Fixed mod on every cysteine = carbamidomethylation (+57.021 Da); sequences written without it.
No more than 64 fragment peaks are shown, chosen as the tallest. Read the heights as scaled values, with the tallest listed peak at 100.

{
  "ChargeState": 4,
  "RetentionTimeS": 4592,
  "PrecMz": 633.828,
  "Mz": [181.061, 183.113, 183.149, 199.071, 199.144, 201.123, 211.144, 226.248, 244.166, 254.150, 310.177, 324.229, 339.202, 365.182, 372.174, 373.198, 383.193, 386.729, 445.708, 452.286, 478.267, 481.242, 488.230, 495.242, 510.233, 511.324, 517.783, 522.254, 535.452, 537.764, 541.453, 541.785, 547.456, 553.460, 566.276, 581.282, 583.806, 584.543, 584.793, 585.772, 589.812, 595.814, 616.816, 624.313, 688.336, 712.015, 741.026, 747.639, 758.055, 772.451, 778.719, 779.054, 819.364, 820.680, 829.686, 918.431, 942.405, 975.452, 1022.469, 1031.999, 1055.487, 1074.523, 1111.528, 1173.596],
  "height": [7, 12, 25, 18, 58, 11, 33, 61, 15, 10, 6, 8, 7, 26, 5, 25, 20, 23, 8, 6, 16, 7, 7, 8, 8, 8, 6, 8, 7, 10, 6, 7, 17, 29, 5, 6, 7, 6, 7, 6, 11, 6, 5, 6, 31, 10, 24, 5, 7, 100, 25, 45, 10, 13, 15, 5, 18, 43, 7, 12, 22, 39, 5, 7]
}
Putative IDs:
1. VVISAPSKDAPM[Oxidation]FVVGVNEHEYK, probability 0.99
Formula: C114H178N28O35S | Observed mass: 2531.283 Da
Interpreted peaks:
ion	m/z
b2	199.144
y2	310.177
b5-18	452.286
y8^2	488.230
y13^3	522.254
y9^2	537.764
y18^3	688.336
y19^3	712.015
y20^3	741.026
y21^3	778.719
y21^3 M+1	779.054
y6	819.364
y7	918.431
y8	975.452
y18^2	1031.999
y9	1074.523
y10	1173.596

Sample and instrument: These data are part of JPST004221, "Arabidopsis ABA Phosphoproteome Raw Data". The biological source of the sample is Arabidopsis thaliana. Recorded for this sample: strain: Col-0; genotype: wild type; material: shoot; treatment: abscisic acid (ABA); dose: 50 µM; time: 90 min; extract: phosphopeptide enrichment (HAMMOC). Protease used: trypsin. Mass spectrometer: Q Exactive. Fragmentation method: HCD.